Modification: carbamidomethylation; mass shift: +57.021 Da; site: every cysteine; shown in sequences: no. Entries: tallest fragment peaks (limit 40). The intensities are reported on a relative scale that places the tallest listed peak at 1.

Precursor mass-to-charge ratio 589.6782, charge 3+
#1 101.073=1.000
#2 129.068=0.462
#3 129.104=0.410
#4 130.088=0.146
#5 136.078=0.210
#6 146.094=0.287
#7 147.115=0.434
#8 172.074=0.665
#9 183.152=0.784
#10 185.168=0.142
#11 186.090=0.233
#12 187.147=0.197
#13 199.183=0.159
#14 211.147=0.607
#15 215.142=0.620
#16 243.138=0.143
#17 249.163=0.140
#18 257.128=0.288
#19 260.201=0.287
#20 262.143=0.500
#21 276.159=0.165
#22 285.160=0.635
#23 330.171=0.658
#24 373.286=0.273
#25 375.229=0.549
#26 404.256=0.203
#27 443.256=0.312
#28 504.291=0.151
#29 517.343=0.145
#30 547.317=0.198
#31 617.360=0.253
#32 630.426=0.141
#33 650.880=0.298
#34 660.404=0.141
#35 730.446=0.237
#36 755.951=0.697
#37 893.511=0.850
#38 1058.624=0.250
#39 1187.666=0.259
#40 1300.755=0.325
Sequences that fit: {"AGQPIIEADLELIKEK": "99%"}
Modified residues: none; Molecular formula: C79H135N19O26; Error: +17.1 ppm; Explained intensity: 36%; Bonds covered: 10 of 15; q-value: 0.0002; Organism: Brochothrix thermosphacta; Observed mass: 1766.013 Da; Residues whose order the peaks leave open: A1-G2, P4-I5, A8-E11
Matched peaks: 101.073 = a2+, 129.068 = b2+, 129.104 = y1-H2O+, 130.088 = y1-NH3+, 147.115 = y1+, 257.128 = b3+, 276.159 = y2+, 404.256 = y3+, 517.343 = y4+, 630.426 = y5+, 650.880 = y11++, 755.951 = y13++, 1058.624 = y9+, 1187.666 = y10+, 1300.755 = y11+

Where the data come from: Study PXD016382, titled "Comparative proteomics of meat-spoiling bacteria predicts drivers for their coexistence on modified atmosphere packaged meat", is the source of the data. Experimental condition: material: bacterial cells; medium: meat simulation medium; time: exponential growth phase. The peptides result from digestion with trypsin. Spectra from Q Exactive HF-X, fragmentation method HCD.